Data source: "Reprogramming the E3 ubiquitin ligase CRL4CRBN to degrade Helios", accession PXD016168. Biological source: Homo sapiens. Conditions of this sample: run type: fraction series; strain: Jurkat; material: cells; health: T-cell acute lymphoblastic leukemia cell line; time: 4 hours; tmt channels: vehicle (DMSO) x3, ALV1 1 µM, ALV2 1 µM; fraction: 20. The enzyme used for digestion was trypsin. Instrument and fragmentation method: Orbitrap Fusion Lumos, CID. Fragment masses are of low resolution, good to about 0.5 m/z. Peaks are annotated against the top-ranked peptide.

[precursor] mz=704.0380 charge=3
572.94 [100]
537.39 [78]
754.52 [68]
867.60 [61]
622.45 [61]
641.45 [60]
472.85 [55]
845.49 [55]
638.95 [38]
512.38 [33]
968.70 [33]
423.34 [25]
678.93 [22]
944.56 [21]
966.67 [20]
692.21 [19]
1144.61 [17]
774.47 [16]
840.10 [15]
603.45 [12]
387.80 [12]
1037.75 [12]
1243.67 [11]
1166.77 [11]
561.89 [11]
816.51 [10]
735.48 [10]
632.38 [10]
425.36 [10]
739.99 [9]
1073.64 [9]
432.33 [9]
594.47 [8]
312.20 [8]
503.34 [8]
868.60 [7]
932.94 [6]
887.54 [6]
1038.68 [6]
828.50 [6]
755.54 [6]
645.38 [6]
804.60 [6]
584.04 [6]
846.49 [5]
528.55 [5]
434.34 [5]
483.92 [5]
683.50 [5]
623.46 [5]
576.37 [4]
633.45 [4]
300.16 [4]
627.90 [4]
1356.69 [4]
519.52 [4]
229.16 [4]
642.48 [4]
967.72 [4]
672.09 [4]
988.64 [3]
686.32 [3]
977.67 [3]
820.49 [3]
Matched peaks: 312.20 is y2 +HR | 425.36 is y3 +I | 512.38 is y4 +S | 641.45 is y5 +E | 754.52 is y6 +L | 867.60 is y7 +L | 434.34 is y7^2 | 966.67 is y8 +V | 483.92 is y8^2 | 1037.75 is y9 +A | 519.52 is y9^2 | 1166.77 is y10 +E | 584.04 is y10^2 | 645.38 is b4 | 774.47 is b5 +E | 387.80 is b5^2 | 845.49 is b6 +A | 944.56 is b7 +V | 472.85 is b7^2 | 1073.64 is b8 +E | 537.39 is b8^2 | 1144.61 is b9 +A | 572.94 is b9^2 | 1243.67 is b10 +V | 622.45 is b10^2 | 1356.69 is b11 +L | 678.93 is b11^2 | 735.48 is b12^2 +L | 968.70 is b16^2 | 828.50 is b6-17 | 528.55 is b8-18^2 | 503.34 is a3 | 642.48 is y5 iso1 | 755.54 is y6 iso1 | 846.49 is b6 iso1 | 868.60 is y7 iso1 | 967.72 is y8 iso1 | 1038.68 is y9 iso1
Likeliest peptide: (tmt)-DEGNEAVEAVLLESIHR (confidence 0.99)
Mods: a TMT 6/10/11-plex tag on the N-terminus
Error: +0.8 ppm
Matched intensity: 79%
Backbone bonds with an ion: 13 of 16
Organism: Homo sapiens
Residues the ladder does not order: D1-N4